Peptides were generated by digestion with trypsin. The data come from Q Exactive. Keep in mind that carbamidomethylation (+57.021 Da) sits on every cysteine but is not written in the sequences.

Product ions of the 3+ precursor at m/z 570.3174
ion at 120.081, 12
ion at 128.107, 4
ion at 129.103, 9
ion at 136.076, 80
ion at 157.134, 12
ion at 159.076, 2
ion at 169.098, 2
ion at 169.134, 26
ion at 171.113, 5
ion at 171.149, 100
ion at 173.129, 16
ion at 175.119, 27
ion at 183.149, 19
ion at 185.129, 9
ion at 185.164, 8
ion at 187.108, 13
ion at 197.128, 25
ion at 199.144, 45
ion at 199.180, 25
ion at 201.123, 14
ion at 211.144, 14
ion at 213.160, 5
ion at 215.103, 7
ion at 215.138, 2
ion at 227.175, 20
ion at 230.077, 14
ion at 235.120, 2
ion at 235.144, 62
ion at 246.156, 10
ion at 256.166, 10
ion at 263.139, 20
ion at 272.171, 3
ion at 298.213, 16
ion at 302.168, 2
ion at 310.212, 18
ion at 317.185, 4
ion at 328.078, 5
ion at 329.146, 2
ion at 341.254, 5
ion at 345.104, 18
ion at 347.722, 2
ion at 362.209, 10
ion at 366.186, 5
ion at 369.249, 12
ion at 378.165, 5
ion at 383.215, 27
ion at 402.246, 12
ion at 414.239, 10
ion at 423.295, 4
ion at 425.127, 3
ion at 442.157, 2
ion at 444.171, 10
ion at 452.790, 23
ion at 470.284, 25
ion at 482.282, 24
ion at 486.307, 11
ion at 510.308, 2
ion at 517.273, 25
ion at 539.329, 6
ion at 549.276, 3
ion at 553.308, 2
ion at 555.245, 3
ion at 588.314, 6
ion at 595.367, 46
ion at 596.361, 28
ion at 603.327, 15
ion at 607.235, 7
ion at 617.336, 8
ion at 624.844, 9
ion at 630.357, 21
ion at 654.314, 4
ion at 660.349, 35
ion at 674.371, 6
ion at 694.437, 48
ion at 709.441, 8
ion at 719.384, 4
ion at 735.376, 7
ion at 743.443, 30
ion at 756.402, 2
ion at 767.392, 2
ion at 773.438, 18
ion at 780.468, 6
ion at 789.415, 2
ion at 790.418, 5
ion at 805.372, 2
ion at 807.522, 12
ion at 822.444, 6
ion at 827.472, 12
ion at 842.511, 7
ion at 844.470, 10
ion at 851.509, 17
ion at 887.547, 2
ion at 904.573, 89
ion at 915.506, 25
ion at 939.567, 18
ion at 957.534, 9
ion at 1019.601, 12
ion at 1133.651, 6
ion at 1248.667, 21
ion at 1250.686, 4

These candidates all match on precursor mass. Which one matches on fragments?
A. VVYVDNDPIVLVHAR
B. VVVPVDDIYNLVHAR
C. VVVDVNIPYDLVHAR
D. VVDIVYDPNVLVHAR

The answer is A, VVYVDNDPIVLVHAR.

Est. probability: 99%
Labelled peaks: 175.12: y(1) | 246.16: y(2) | 383.22: y(3) | 482.28: y(4) | 595.37: y(5) | 694.44: y(6) | 347.72: y(6)^2 | 807.52: y(7) | 904.57: y(8) | 452.79: y(8)^2 | 1019.60: y(9) | 510.31: y(9)^2 | 1133.65: y(10) | 1248.67: y(11) | 624.84: y(11)^2 | 674.37: y(12)^2 | 199.14: b(2) | 362.21: b(3) | 805.37: b(7) | 366.19: y(3)-NH3 | 887.55: y(8)-NH3 | 171.15: a(2) | 183.15: internal-PI-CO | 185.16: internal-IV-CO | 187.11: internal-VD-CO | 211.14: internal-PI | 213.16: internal-IV | 215.10: internal-VD | 230.08: internal-DN | 235.14: internal-VY-CO | 263.14: internal-VY | 310.21: internal-PIV | 329.15: internal-VDN | 345.10: internal-DND | 378.17: internal-YVD | 423.30: internal-PIVL | 442.16: internal-DNDP | 444.17: internal-VDND | 136.08: imm. Y